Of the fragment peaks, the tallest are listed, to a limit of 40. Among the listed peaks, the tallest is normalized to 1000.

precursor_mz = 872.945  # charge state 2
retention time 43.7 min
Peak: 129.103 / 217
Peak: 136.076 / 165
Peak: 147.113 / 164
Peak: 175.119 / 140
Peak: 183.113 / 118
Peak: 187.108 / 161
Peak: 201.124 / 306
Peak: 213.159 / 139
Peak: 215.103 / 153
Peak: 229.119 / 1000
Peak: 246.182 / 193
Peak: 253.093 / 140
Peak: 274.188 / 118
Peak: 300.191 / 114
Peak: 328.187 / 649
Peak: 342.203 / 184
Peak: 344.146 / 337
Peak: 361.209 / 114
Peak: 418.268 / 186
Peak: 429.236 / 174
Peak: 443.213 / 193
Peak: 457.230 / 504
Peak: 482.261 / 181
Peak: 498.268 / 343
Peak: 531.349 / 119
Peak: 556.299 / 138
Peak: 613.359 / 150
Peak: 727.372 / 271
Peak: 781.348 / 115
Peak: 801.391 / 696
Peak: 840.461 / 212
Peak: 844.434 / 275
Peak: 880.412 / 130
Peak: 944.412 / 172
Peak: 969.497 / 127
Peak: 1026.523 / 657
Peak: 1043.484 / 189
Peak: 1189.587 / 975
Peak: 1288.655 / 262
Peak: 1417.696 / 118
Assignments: {"y1+ +K": 147.113, "y2+ +V": 246.182, "y3+ +D": 361.209, "y4+ +H": 498.268, "y6+ +TQ": 727.372, "y7+ +I": 840.461, "y8+ +E": 969.497, "y9+ +G": 1026.523, "y10+ +Y": 1189.587, "y11+ +V": 1288.655, "y12+ +E": 1417.696, "b2+ +LD": 229.119, "b3+ +V": 328.187, "b4+ +E": 457.230, "b5+ +V": 556.299, "y1-H2O+": 129.103, "a2+": 201.124, "a3+": 300.191, "a4+": 429.236, "internal-DV-CO": 187.108, "internal-DV": 215.103, "internal-HD": 253.093, "internal-DVE": 344.146, "internal-DVEV": 443.213, "Imm-Y": 136.076}
Peptide candidates:
* LDVEVYGEITQHDVK (high)
Formula: C77H121N19O27 | Theoretical neutral mass: 1743.8679 Da | Explained intensity: 73% | Source protein: D-3-phosphoglycerate dehydrogenase (serA, A0ABY6IC59) | Location: 349-363 | Organism: Streptomyces peucetius | Measured neutral mass: 1743.875 Da | Order not shown by the fragments: L1-D2, T10-Q11

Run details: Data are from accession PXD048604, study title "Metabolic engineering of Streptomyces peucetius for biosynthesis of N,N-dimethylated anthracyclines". The sample was prepared from Streptomyces peucetius subsp. caesius. Peptides were generated by digestion with trypsin. Acquired on Q Exactive HF with HCD.